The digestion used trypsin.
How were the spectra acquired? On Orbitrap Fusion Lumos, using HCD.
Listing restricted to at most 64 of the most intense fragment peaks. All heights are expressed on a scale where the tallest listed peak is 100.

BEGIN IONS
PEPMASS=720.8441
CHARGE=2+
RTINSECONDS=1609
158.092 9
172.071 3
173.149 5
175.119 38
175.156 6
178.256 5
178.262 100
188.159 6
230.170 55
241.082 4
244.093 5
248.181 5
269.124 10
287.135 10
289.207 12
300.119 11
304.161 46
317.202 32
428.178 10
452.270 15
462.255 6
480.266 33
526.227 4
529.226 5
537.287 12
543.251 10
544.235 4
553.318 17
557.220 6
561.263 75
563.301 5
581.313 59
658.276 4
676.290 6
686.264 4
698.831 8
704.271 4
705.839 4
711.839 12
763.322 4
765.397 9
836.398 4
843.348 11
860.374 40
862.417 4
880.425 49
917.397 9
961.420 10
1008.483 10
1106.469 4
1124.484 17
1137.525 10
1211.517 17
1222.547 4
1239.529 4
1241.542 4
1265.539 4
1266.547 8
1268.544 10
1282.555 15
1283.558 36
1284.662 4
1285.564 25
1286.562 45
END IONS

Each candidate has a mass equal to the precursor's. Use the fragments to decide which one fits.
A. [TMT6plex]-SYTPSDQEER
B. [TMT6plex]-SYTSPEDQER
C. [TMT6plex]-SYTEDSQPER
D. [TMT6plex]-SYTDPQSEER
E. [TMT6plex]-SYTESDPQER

Option A, [TMT6plex]-SYTPSDQEER. Matches (b and y ions) = 15 for A, 12 for B, 10 for C, 11 for D and 10 for E.

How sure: very strong, 99%
Ion assignments: [(158.09, "y1-NH3"), (175.12, "y1"), (230.17, "whole tag"), (244.09, "int(DQ)"), (287.14, "y2-NH3"), (289.21, "a1"), (300.12, "int(PSD)"), (304.16, "y2"), (317.20, "b1"), (428.18, "int(PSDQ)"), (452.27, "a2"), (462.26, "b2-H2O"), (480.27, "b2"), (543.25, "y4-H2O"), (544.24, "y4-NH3"), (553.32, "a3"), (557.22, "int(PSDQE)"), (561.26, "y4"), (563.30, "b3-H2O"), (581.31, "b3"), (658.28, "y5-H2O"), (676.29, "y5"), (686.26, "int(PSDQEE)"), (711.84, "parent-H2O++"), (763.32, "y6"), (765.40, "b5"), (843.35, "y7-NH3"), (860.37, "y7"), (862.42, "b6-H2O"), (880.43, "b6"), (961.42, "y8"), (1008.48, "b7"), (1106.47, "y9-H2O"), (1124.48, "y9"), (1137.53, "b8")]